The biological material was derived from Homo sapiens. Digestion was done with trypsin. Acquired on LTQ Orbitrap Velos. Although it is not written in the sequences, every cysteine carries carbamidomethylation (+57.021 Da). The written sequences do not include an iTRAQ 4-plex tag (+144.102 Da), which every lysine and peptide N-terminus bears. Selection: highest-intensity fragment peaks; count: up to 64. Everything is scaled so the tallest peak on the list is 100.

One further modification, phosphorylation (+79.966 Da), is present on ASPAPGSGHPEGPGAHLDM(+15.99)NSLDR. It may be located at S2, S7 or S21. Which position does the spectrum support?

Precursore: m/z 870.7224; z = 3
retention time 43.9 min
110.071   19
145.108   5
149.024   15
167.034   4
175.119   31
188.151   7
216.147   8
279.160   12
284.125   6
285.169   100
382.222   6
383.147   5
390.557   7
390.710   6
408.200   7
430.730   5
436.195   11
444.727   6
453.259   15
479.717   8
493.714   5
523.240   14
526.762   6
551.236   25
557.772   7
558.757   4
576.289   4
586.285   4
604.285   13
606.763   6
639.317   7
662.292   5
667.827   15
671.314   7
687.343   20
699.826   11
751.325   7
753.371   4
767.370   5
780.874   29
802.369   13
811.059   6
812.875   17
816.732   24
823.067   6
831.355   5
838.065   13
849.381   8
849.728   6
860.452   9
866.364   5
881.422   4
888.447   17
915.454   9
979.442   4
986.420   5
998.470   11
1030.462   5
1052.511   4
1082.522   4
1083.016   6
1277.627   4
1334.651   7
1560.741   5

b2 at 383.147, b4 at 551.236 and y20 2+ at 1030.462 can be explained by S2 but not by S7. b4 at 551.236, y13 2+ at 699.826 and y15 2+ at 812.875 can be explained by S2 but not by S21. Result: site S2, AS(+79.97)PAPGSGHPEGPGAHLDM(+15.99)NSLDR.

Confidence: 0.99
Identified fragments: 175.119 (y1), 866.364 (y7), 979.442 (y8), 558.757 (y9 2+), 671.314 (y12 2+), 699.826 (y13 2+), 812.875 (y15 2+), 1030.462 (y20 2+), 216.147 (b1), 383.147 (b2), 551.236 (b4), 986.420 (b9), 493.714 (b9 2+), 606.763 (b11 2+), 586.285 (y5-H2O), 687.343 (y6-CH4SO), 802.369 (y7-CH4SO), 915.454 (y8-CH4SO), 1052.511 (y9-CH4SO), 526.762 (y9-CH4SO 2+), 1277.627 (y12-CH4SO), 639.317 (y12-CH4SO 2+), 1334.651 (y13-CH4SO), 667.827 (y13-CH4SO 2+), 1560.741 (y15-CH4SO), 780.874 (y15-CH4SO 2+), 998.470 (y20-CH4SO 2+), 285.169 (b2-H3PO4), 382.222 (b3-H3PO4), 453.259 (b4-H3PO4), 831.355 (b8-H2O), 888.447 (b9-H3PO4), 444.727 (b9-H3PO4 2+), 557.772 (b11-H3PO4 2+), 767.370 (b16-H3PO4 2+), 188.151 (a1), 523.240 (a4), 838.065 (precursor-H3PO4 3+), 849.381 (precursor-CH4SO 3+), 284.125 (internal PEG), 436.195 (internal PGSGH), 110.071 (imm(H)), 145.108 (tag ion), 849.728 (precursor-CH4SO 3+ isotope)